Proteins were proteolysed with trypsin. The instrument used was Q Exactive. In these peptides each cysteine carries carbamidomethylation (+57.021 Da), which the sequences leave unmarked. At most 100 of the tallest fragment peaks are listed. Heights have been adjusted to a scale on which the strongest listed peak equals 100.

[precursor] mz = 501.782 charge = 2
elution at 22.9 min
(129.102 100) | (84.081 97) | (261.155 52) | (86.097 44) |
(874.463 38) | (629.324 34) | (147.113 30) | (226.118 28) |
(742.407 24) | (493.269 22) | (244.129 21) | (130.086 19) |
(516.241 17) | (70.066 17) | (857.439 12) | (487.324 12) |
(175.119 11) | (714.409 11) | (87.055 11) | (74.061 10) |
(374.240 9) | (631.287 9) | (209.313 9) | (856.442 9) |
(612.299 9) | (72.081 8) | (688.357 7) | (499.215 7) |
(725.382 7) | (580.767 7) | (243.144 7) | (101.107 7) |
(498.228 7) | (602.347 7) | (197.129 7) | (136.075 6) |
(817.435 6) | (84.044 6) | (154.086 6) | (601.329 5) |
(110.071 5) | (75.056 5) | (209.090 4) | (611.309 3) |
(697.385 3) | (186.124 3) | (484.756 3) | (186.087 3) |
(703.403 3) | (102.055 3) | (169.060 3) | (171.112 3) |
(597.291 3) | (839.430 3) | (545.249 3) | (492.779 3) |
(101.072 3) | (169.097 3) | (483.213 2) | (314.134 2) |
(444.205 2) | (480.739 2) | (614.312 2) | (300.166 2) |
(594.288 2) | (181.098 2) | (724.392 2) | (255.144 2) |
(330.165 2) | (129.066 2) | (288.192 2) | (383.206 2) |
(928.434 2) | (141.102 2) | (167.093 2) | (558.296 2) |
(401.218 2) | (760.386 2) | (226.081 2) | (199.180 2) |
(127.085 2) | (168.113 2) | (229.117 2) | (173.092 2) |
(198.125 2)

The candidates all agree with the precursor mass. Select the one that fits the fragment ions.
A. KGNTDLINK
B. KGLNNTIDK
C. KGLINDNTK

A
Matching b and y ions: 15 for A, 5 for B and 5 for C.

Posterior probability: 99%
Fragment matches: 74.061 imm(T), 84.081 imm(K-17), 86.097 imm(L/I), 87.055 imm(N), 101.107 a1, 129.102 y1-18, 130.086 y1-17, 147.113 y1, 168.113 b2-18, 169.097 b2-17, 186.124 b2, 229.117 internal DL, 243.144 y2-18, 244.129 y2-17, 261.155 y2, 300.166 b3, 330.165 internal TDL, 374.240 y3, 383.206 b4-18, 401.218 b4, 444.205 internal NTDL, 487.324 y4, 492.779 precursor-18(2+), 493.269 precursor-17(2+), 498.228 b5-18, 499.215 b5-17, 516.241 b5, 601.329 a6, 602.347 y5, 611.309 b6-18, 612.299 b6-17, 629.324 b6, 703.403 y6, 714.409 a7, 724.392 b7-18, 725.382 b7-17, 742.407 b7, 817.435 y7, 839.430 b8-17, 856.442 b8, 857.439 y8-17, 874.463 y8